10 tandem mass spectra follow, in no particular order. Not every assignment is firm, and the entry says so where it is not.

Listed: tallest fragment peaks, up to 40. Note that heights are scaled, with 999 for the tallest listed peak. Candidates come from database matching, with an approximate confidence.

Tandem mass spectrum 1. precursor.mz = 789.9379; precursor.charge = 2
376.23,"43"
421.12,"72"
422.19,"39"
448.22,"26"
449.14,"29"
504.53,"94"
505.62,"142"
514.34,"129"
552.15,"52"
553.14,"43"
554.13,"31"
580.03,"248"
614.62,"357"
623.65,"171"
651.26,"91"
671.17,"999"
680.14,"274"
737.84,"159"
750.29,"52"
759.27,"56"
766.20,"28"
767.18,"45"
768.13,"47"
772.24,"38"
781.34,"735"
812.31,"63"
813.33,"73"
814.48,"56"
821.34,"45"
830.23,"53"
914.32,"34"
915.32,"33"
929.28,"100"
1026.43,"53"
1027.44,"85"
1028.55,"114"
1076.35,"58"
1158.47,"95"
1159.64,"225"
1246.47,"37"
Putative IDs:
#1 (+229.16)-LEQ(+0.98)VITLMSLDS	very low, 30%
#2 (+229.16)-LEQVITLMSLDS with an M+1 precursor	very low, 10%
Measured neutral mass: 1577.861 Da
Labelled peaks under the best match:
376.23,"43" unassigned
421.12,"72" y4
422.19,"39" unassigned
448.22,"26" unassigned
449.14,"29" unassigned
504.53,"94" unassigned
505.62,"142" unassigned
514.34,"129" unassigned
552.15,"52" y5
553.14,"43" unassigned
554.13,"31" unassigned
580.03,"248" unassigned
614.62,"357" unassigned
623.65,"171" unassigned
651.26,"91" unassigned
671.17,"999" unassigned
680.14,"274" unassigned
737.84,"159" unassigned
750.29,"52" unassigned
759.27,"56" unassigned
766.20,"28" y7
767.18,"45" unassigned
768.13,"47" unassigned
772.24,"38" unassigned
781.34,"735" unassigned
812.31,"63" unassigned
813.33,"73" b5
814.48,"56" unassigned
821.34,"45" unassigned
830.23,"53" unassigned
914.32,"34" b6
915.32,"33" unassigned
929.28,"100" unassigned
1026.43,"53" unassigned
1027.44,"85" b7
1028.55,"114" unassigned
1076.35,"58" unassigned
1158.47,"95" b8
1159.64,"225" unassigned
1246.47,"37" unassigned

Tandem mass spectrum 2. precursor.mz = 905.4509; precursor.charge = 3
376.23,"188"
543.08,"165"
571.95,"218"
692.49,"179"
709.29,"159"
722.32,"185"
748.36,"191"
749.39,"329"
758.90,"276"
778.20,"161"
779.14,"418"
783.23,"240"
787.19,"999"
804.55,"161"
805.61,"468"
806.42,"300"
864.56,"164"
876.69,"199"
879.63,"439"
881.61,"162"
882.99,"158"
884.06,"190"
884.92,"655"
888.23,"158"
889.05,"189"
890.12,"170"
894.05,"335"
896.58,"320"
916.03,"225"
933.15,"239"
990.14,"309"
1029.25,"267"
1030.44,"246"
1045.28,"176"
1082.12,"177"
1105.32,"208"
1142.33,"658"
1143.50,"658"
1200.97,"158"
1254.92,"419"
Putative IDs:
#1 (+229.16)-GIEEEEILPGFILC(+57.02)DLNNLC(+57.02)H	fairly high, 90%
Calculated mass: 2713.3294 Da | Protein's organism: Mus musculus | Measured neutral mass: 2713.331 Da
Labelled peaks:
376.23,"188" unassigned
543.08,"165" y4
571.95,"218" unassigned
692.49,"179" unassigned
709.29,"159" unassigned
722.32,"185" b11(2+)
748.36,"191" unassigned
749.39,"329" unassigned
758.90,"276" unassigned
778.20,"161" unassigned
779.14,"418" b12(2+)
783.23,"240" unassigned
787.19,"999" b5
804.55,"161" unassigned
805.61,"468" unassigned
806.42,"300" unassigned
864.56,"164" unassigned
876.69,"199" unassigned
879.63,"439" unassigned
881.61,"162" unassigned
882.99,"158" unassigned
884.06,"190" unassigned
884.92,"655" unassigned
888.23,"158" a6
889.05,"189" unassigned
890.12,"170" unassigned
894.05,"335" unassigned
896.58,"320" unassigned
916.03,"225" unassigned
933.15,"239" unassigned
990.14,"309" unassigned
1029.25,"267" b7
1030.44,"246" unassigned
1045.28,"176" y8
1082.12,"177" unassigned
1105.32,"208" unassigned
1142.33,"658" b8
1143.50,"658" unassigned
1200.97,"158" unassigned
1254.92,"419" unassigned

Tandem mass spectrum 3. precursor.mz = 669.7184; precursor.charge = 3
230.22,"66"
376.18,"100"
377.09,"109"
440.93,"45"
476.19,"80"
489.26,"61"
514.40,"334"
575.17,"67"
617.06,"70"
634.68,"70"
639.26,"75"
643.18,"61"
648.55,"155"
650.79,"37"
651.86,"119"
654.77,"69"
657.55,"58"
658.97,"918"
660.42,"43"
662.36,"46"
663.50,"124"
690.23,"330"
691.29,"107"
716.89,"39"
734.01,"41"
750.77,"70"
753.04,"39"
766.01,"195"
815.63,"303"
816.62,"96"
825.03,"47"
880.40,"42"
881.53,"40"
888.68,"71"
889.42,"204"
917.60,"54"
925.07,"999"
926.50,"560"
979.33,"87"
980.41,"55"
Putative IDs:
#1 (+229.16)-FVVDC(+57.02)EFFK(+229.16)K(+229.16) with an M+1 precursor	high, 99%
Calculated mass: 2005.1315 Da | Protein's organism: Mus musculus | Measured neutral mass: 2006.133 Da (M+1 peak)
Labelled peaks:
230.22,"66" unassigned
376.18,"100" y1
377.09,"109" b1
440.93,"45" unassigned
476.19,"80" b2
489.26,"61" unassigned
514.40,"334" y4(2+)
575.17,"67" b3
617.06,"70" unassigned
634.68,"70" unassigned
639.26,"75" unassigned
643.18,"61" unassigned
648.55,"155" unassigned
650.79,"37" unassigned
651.86,"119" unassigned
654.77,"69" unassigned
657.55,"58" unassigned
658.97,"918" y6(2+)
660.42,"43" unassigned
662.36,"46" unassigned
663.50,"124" parent-H2O(3+)
690.23,"330" b4
691.29,"107" b4 iso1
716.89,"39" unassigned
734.01,"41" unassigned
750.77,"70" unassigned
753.04,"39" unassigned
766.01,"195" y8(2+)
815.63,"303" y9(2+) or b9(2+)
816.62,"96" unassigned
825.03,"47" unassigned
880.40,"42" y3
881.53,"40" unassigned
888.68,"71" unassigned
889.42,"204" unassigned
917.60,"54" unassigned
925.07,"999" unassigned
926.50,"560" unassigned
979.33,"87" b6
980.41,"55" b6 iso1

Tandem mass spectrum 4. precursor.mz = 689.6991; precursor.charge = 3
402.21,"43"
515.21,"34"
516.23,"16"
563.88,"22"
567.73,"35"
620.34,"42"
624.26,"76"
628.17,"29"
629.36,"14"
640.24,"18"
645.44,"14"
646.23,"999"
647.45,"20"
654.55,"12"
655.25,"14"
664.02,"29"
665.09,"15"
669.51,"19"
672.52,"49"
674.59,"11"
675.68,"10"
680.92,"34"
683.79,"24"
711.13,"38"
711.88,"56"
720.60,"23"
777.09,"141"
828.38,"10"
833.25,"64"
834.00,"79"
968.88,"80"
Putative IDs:
#1 (+229.16)-MPC(+57.02)TEDYLSLILNRL	fairly high, 90%
Calculated mass: 2066.0743 Da | Protein's organism: Bos taurus | Measured neutral mass: 2066.075 Da
Labelled peaks:
402.21,"43" y3
515.21,"34" y4
516.23,"16" unassigned
563.88,"22" b7(2+)
567.73,"35" unassigned
620.34,"42" b8(2+)
624.26,"76" unassigned
628.17,"29" y5
629.36,"14" y5 iso1
640.24,"18" unassigned
645.44,"14" unassigned
646.23,"999" b14(3+)
647.45,"20" unassigned
654.55,"12" unassigned
655.25,"14" unassigned
664.02,"29" unassigned
665.09,"15" unassigned
669.51,"19" unassigned
672.52,"49" unassigned
674.59,"11" unassigned
675.68,"10" unassigned
680.92,"34" unassigned
683.79,"24" parent-H2O(3+)
711.13,"38" unassigned
711.88,"56" unassigned
720.60,"23" unassigned
777.09,"141" b11(2+)
828.38,"10" unassigned
833.25,"64" b12(2+)
834.00,"79" unassigned
968.88,"80" unassigned

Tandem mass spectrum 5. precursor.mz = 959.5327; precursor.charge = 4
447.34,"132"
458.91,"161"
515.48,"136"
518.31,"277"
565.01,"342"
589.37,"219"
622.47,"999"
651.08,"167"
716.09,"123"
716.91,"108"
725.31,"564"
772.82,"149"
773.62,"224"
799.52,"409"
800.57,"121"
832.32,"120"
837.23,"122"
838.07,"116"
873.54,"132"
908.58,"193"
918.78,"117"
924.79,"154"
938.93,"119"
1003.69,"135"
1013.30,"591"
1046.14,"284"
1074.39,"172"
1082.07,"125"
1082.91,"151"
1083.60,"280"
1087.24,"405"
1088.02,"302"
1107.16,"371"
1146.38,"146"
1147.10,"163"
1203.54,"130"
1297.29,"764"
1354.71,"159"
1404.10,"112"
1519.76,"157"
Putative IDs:
#1 (+229.16)-K(+229.16)AEEIVN(+0.98)GMIEAAK(+229.16)PVYTQDC(+57.02)PLAAAK(+229.16)	fairly high, 95%
Calculated mass: 3834.1083 Da | Protein's organism: Mus musculus | Measured neutral mass: 3834.102 Da
Labelled peaks:
447.34,"132" y2
458.91,"161" b4(2+)
515.48,"136" b5(2+)
518.31,"277" y3
565.01,"342" b6(2+)
589.37,"219" y4
622.47,"999" b7(2+)
651.08,"167" b8(2+)
716.09,"123" unassigned
716.91,"108" unassigned
725.31,"564" b14(3+)
772.82,"149" b10(2+)
773.62,"224" unassigned
799.52,"409" y6
800.57,"121" y6 iso1
832.32,"120" y13(2+)
837.23,"122" unassigned
838.07,"116" unassigned
873.54,"132" unassigned
908.58,"193" b13(2+)
918.78,"117" unassigned
924.79,"154" unassigned
938.93,"119" unassigned
1003.69,"135" unassigned
1013.30,"591" b21(3+)
1046.14,"284" y15(2+)
1074.39,"172" y8
1082.07,"125" y16(2+)
1082.91,"151" unassigned
1083.60,"280" unassigned
1087.24,"405" b14(2+)
1088.02,"302" unassigned
1107.16,"371" unassigned
1146.38,"146" y17(2+)
1147.10,"163" unassigned
1203.54,"130" unassigned
1297.29,"764" unassigned
1354.71,"159" y21(2+)
1404.10,"112" y22(2+)
1519.76,"157" unassigned

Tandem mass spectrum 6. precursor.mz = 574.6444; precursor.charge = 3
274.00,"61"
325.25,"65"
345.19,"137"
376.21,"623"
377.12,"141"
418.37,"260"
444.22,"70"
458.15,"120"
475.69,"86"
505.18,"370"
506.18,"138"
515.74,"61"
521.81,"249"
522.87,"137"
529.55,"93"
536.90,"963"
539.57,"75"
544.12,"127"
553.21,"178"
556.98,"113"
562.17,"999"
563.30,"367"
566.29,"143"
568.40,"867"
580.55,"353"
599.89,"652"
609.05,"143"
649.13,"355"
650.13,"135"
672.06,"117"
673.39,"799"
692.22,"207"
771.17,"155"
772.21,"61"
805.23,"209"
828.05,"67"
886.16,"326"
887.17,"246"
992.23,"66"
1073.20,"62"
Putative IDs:
#1 (+229.16)-EALEVDWSGEK(+229.16) with an M+1 precursor	high, 99%
Calculated mass: 1719.9085 Da | Protein's organism: Mus musculus | Measured neutral mass: 1720.911 Da (M+1 peak)
Labelled peaks:
274.00,"61" unassigned
325.25,"65" y4(2+)
345.19,"137" unassigned
376.21,"623" y1
377.12,"141" y1 iso1
418.37,"260" y5(2+)
444.22,"70" b6(2+)
458.15,"120" unassigned
475.69,"86" y6(2+)
505.18,"370" y2
506.18,"138" y2 iso1
515.74,"61" unassigned
521.81,"249" unassigned
522.87,"137" unassigned
529.55,"93" unassigned
536.90,"963" b7(2+)
539.57,"75" unassigned
544.12,"127" y3-H2O
553.21,"178" unassigned
556.98,"113" unassigned
562.17,"999" y3
563.30,"367" y3 iso1
566.29,"143" unassigned
568.40,"867" parent-H2O(3+)
580.55,"353" b8(2+)
599.89,"652" b9-H2O(2+)
609.05,"143" b9(2+)
649.13,"355" y4
650.13,"135" y4 iso1
672.06,"117" b4
673.39,"799" b10(2+)
692.22,"207" unassigned
771.17,"155" b5
772.21,"61" b5 iso1
805.23,"209" unassigned
828.05,"67" unassigned
886.16,"326" b6
887.17,"246" unassigned
992.23,"66" unassigned
1073.20,"62" unassigned

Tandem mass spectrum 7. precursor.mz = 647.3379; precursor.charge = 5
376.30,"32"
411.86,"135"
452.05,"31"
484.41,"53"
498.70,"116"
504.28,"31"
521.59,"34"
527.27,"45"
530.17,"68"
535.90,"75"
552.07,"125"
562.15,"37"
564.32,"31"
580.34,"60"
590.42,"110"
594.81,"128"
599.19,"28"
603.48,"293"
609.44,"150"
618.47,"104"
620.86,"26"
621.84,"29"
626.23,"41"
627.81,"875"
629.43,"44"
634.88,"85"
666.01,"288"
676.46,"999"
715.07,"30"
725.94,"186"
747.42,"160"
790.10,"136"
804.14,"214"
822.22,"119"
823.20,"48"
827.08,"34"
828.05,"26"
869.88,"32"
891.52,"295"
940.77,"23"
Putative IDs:
#1 (+229.16)-HVTEDC(+57.02)VFIYC(+57.02)QVGDK(+229.16)PYWK(+229.16) with an M+1 precursor	high, 99%
Calculated mass: 3230.6501 Da | Protein's organism: Mus musculus | Measured neutral mass: 3231.653 Da (M+1 peak)
Labelled peaks:
376.30,"32" y1
411.86,"135" y4(2+)
452.05,"31" unassigned
484.41,"53" unassigned
498.70,"116" unassigned
504.28,"31" unassigned
521.59,"34" unassigned
527.27,"45" unassigned
530.17,"68" unassigned
535.90,"75" b7(2+)
552.07,"125" unassigned
562.15,"37" unassigned
564.32,"31" unassigned
580.34,"60" unassigned
590.42,"110" y5(2+)
594.81,"128" unassigned
599.19,"28" unassigned
603.48,"293" unassigned
609.44,"150" b8(2+)
618.47,"104" unassigned
620.86,"26" unassigned
621.84,"29" unassigned
626.23,"41" unassigned
627.81,"875" unassigned
629.43,"44" unassigned
634.88,"85" y11(3+)
666.01,"288" b9(2+)
676.46,"999" y7(2+)
715.07,"30" unassigned
725.94,"186" y8(2+)
747.42,"160" b10(2+)
790.10,"136" y9(2+)
804.14,"214" b16(3+)
822.22,"119" unassigned
823.20,"48" unassigned
827.08,"34" unassigned
828.05,"26" unassigned
869.88,"32" y10(2+)
891.52,"295" b12(2+)
940.77,"23" unassigned

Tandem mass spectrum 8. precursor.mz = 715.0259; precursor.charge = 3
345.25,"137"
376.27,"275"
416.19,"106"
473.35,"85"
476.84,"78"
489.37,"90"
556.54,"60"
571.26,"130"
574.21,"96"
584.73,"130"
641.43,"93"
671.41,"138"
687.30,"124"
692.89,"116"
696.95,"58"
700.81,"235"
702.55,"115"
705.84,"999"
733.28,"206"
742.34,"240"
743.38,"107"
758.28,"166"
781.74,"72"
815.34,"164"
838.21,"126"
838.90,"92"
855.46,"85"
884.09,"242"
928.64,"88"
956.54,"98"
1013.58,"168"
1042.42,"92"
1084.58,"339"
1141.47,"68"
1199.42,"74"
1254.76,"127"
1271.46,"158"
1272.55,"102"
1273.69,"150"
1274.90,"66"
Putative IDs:
#1 (+229.16)-AGPLSSPGC(+57.02)FEC(+57.02)C(+57.02)IK(+229.16) with an M+2 precursor	low, 60%
Measured neutral mass: 2142.056 Da (M+2 peak)
Labelled peaks:
345.25,"137" unassigned
376.27,"275" y1
416.19,"106" unassigned
473.35,"85" unassigned
476.84,"78" unassigned
489.37,"90" y2
556.54,"60" unassigned
571.26,"130" unassigned
574.21,"96" unassigned
584.73,"130" unassigned
641.43,"93" unassigned
671.41,"138" unassigned
687.30,"124" unassigned
692.89,"116" unassigned
696.95,"58" unassigned
700.81,"235" y9(2+)
702.55,"115" unassigned
705.84,"999" unassigned
733.28,"206" unassigned
742.34,"240" b6
743.38,"107" b6 iso1
758.28,"166" unassigned
781.74,"72" unassigned
815.34,"164" unassigned
838.21,"126" unassigned
838.90,"92" unassigned
855.46,"85" unassigned
884.09,"242" unassigned
928.64,"88" unassigned
956.54,"98" unassigned
1013.58,"168" unassigned
1042.42,"92" unassigned
1084.58,"339" unassigned
1141.47,"68" unassigned
1199.42,"74" unassigned
1254.76,"127" unassigned
1271.46,"158" unassigned
1272.55,"102" unassigned
1273.69,"150" unassigned
1274.90,"66" unassigned

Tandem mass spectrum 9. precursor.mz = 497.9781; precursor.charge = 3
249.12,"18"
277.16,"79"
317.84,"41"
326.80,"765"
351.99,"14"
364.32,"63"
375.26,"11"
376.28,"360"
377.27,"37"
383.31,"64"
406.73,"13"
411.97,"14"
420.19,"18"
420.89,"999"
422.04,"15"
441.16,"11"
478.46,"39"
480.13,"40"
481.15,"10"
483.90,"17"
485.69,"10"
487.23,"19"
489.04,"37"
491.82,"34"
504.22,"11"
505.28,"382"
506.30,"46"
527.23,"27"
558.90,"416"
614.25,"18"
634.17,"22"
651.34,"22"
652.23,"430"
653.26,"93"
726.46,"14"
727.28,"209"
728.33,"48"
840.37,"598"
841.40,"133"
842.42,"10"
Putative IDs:
#1 RILRLSTFEK(+229.16)	fairly high, 90%
#2 (+229.16)-GVIDLIFEK(+229.16)	very low, 5%
Calculated mass: 1490.9136 Da | Protein's organism: Mus musculus | Measured neutral mass: 1490.912 Da
Labelled peaks under the best match:
249.12,"18" unassigned
277.16,"79" unassigned
317.84,"41" unassigned
326.80,"765" b5(2+)
351.99,"14" unassigned
364.32,"63" unassigned
375.26,"11" unassigned
376.28,"360" y1
377.27,"37" unassigned
383.31,"64" b3
406.73,"13" unassigned
411.97,"14" unassigned
420.19,"18" unassigned
420.89,"999" y5(2+) or b7(2+)
422.04,"15" unassigned
441.16,"11" unassigned
478.46,"39" unassigned
480.13,"40" unassigned
481.15,"10" unassigned
483.90,"17" unassigned
485.69,"10" unassigned
487.23,"19" unassigned
489.04,"37" unassigned
491.82,"34" unassigned
504.22,"11" unassigned
505.28,"382" y2
506.30,"46" y2 iso1
527.23,"27" unassigned
558.90,"416" b9(2+)
614.25,"18" unassigned
634.17,"22" unassigned
651.34,"22" unassigned
652.23,"430" y3
653.26,"93" y3 iso1
726.46,"14" unassigned
727.28,"209" unassigned
728.33,"48" unassigned
840.37,"598" y5 or b7
841.40,"133" unassigned
842.42,"10" unassigned

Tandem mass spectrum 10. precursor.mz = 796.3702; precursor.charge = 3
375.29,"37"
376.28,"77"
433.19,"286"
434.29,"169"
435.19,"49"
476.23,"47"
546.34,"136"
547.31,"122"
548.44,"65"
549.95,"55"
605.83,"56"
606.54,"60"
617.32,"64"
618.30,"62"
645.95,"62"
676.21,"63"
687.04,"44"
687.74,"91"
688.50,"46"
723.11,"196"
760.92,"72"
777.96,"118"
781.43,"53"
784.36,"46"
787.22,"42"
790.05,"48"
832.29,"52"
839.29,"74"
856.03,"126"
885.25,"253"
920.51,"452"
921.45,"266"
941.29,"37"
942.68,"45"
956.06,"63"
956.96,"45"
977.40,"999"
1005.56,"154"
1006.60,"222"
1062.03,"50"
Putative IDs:
#1 (+229.16)-MEQELGDEEYTGVEATEAR with an M+1 precursor	fairly high, 90%
Calculated mass: 2385.0845 Da | Protein's organism: Mus musculus | Measured neutral mass: 2386.089 Da (M+1 peak)
Labelled peaks:
375.29,"37" y3
376.28,"77" unassigned
433.19,"286" unassigned
434.29,"169" unassigned
435.19,"49" unassigned
476.23,"47" y4
546.34,"136" unassigned
547.31,"122" unassigned
548.44,"65" unassigned
549.95,"55" unassigned
605.83,"56" unassigned
606.54,"60" unassigned
617.32,"64" unassigned
618.30,"62" unassigned
645.95,"62" b9(2+)
676.21,"63" y6
687.04,"44" unassigned
687.74,"91" unassigned
688.50,"46" unassigned
723.11,"196" unassigned
760.92,"72" unassigned
777.96,"118" b11(2+)
781.43,"53" unassigned
784.36,"46" unassigned
787.22,"42" unassigned
790.05,"48" unassigned
832.29,"52" unassigned
839.29,"74" unassigned
856.03,"126" b13(2+)
885.25,"253" y16(2+)
920.51,"452" b14(2+)
921.45,"266" unassigned
941.29,"37" unassigned
942.68,"45" unassigned
956.06,"63" b15(2+)
956.96,"45" unassigned
977.40,"999" unassigned
1005.56,"154" unassigned
1006.60,"222" b16(2+)
1062.03,"50" b17-H2O(2+)

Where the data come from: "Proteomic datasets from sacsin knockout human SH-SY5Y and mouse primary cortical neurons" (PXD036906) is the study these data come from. This one is from Mus musculus. Digestion: trypsin. The method of fragmentation was CID. Fragment m/z values are accurate only to about 0.5.